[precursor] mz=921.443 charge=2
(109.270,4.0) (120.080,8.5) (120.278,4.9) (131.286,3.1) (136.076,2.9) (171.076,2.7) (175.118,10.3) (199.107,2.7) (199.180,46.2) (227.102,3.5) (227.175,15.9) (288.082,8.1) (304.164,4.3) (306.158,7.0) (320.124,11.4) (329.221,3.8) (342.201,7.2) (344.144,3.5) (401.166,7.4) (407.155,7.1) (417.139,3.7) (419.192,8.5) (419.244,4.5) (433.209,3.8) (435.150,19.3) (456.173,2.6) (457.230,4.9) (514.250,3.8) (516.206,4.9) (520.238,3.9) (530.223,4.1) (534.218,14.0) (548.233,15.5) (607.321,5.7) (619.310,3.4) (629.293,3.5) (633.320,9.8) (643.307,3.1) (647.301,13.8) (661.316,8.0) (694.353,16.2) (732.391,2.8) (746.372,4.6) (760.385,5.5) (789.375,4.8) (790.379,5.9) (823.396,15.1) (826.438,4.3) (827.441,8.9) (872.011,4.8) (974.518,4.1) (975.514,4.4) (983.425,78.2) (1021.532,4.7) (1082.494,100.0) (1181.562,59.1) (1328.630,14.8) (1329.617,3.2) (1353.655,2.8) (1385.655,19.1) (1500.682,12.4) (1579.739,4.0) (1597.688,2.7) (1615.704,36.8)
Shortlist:
- IIDDGFVVC(cam)ESSTIMR [99%]
Formula: C78H128N20O27S2 | Theoretical neutral mass: 1840.8699 Da | Matched intensity: 78% | Measured neutral mass: 1840.871 Da | Cleavage: one end was not made by the enzyme
Fragment ions: 120.080 immonium F, 175.118 y1, 199.180 a2, 227.175 b2, 288.082 int DDG, 304.164 int GFV, 306.158 y2, 320.124 int DGF, 342.201 b3, 344.144 int IDD, 401.166 int IDDG, 419.192 int DGFV, 419.244 y3, 433.209 int STIM, 435.150 int DDGF, 457.230 b4, 514.250 b5, 607.321 y5, 633.320 a6, 643.307 b6-H2O, 661.316 b6, 694.353 y6, 732.391 a7, 760.385 b7, 823.396 y7, 983.425 y8, 1082.494 y9, 1181.562 y10, 1328.630 y11, 1385.655 y12, 1500.682 y13, 1597.688 y14-H2O, 1615.704 y14

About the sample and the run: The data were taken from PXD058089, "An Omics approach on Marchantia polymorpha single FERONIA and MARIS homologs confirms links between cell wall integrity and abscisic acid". Origin (species): Marchantia polymorpha. Conditions of this sample: run type: fraction series; material: thallus with rhizoids; pooled conditions: Tak-1, Tak-2, Mpfer-1, Mpmri-1; extract: strong cation exchange fractionation; fraction: SCX fraction 6. The sample was digested using trypsin. Spectra were acquired by HCD fragmentation; the instrument was Q Exactive Plus.